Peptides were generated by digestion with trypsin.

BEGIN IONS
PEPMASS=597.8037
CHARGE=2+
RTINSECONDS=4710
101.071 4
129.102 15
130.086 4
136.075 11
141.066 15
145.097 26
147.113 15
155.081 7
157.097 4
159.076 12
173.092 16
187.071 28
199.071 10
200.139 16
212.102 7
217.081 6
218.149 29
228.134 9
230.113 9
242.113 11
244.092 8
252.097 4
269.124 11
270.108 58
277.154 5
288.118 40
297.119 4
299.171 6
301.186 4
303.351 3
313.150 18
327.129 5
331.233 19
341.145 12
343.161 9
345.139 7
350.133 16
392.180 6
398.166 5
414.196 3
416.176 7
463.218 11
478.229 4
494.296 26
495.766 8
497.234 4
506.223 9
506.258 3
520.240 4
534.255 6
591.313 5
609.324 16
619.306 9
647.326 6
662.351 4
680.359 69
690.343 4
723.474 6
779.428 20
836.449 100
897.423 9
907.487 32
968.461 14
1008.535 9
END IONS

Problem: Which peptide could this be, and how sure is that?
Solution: ADTAGVAEYLGK
Assignment confidence: 99%

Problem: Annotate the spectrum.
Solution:
  129.102 y1-H2O
  130.086 y1-NH3
  136.075 imm. Y
  145.097 int TA-CO
  147.113 y1
  155.081 int TA-H2O
  157.097 int GV
  159.076 a2
  173.092 int TA
  187.071 b2
  199.071 int DT-H2O
  212.102 int TAG-H2O
  217.081 int DT
  228.134 int AGV
  230.113 int TAG
  270.108 b3-H2O
  277.154 int YL
  288.118 b3
  299.171 int AGVA
  341.145 b4-H2O
  345.139 int DTAG
  398.166 b5-H2O
  416.176 b5
  463.218 int VAEY
  495.766 y10-H2O++
  497.234 b6-H2O
  591.313 y5-H2O
  609.324 y5
  662.351 y6-H2O
  680.359 y6
  779.428 y7
  836.449 y8
  907.487 y9
  1008.535 y10

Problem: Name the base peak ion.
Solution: m/z 836.449 = y8; the last 8 residues (GVAEYLGK), charge 1+.

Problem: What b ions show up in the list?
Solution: b2, b3 and b5.

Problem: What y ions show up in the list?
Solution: y1, y5, y6, y7, y8, y9 and y10.